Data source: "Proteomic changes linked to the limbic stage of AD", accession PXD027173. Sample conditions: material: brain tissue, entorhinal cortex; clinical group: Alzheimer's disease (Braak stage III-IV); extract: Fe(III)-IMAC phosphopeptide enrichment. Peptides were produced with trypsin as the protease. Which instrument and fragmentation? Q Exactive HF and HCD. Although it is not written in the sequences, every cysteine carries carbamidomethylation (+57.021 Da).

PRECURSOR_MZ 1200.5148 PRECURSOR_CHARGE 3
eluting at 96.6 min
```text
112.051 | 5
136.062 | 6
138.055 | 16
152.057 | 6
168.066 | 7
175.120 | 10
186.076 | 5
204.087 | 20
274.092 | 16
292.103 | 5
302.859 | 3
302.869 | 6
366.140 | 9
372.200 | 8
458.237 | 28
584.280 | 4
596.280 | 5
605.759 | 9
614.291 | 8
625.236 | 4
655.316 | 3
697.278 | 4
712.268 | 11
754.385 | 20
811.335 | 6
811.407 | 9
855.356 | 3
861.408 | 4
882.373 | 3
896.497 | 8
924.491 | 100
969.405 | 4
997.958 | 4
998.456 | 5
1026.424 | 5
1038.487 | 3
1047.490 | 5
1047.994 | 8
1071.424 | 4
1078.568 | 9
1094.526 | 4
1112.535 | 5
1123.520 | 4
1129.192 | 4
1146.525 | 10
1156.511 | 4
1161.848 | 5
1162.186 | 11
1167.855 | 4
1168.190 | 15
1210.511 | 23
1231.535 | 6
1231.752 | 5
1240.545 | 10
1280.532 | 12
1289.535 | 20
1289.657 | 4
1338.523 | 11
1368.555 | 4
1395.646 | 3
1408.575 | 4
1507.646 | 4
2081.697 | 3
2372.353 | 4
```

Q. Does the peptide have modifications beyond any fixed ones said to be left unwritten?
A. Yes, specifically phosphorylation on S24 and phosphorylation on S33.

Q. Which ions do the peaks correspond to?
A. y(1) 175.120, b(4) 372.200, y(4) 458.237, b(6) 584.280, y(12)++ 605.759, y(6)-H3PO4 614.291, y(5) 625.236, b(7) 655.316, y(6) 712.268, b(8) 754.385, y(7) 811.335, b(9) 811.407, y(17)-H3PO4++ 855.356, b(19)++ 861.408, y(8) 882.373, a(10) 896.497, b(10) 924.491, y(9) 969.405, b(22)++ 997.958, b(22)++ isotope 998.456, y(10) 1026.424, b(23)-H2O++ 1038.487, b(23)++ 1047.490, b(23)++ isotope 1047.994, b(12) 1078.568, y(12)-H3PO4 1112.535, b(25)-H3PO4++ 1146.525, prec-H3PO4+++ 1167.855, prec-H3PO4+++ isotope 1168.190, y(12) 1210.511, y(27)-H3PO4++ 1289.535, b(15) 1289.657, y(27)++ 1338.523, b(31)-H3PO4++ 1395.646, y(14)-H3PO4 1408.575, y(15)-H3PO4 1507.646

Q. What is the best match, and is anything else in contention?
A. SAGRPDAVGLPGPGGSEDTASDVS(+79.97)EPSGSAVSS(+79.97)PGER
Confidence in the match: good, 95%
Runners-up: none close

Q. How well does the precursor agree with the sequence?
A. The m/z calculates to 1200.5105, so the error is +3.5 ppm.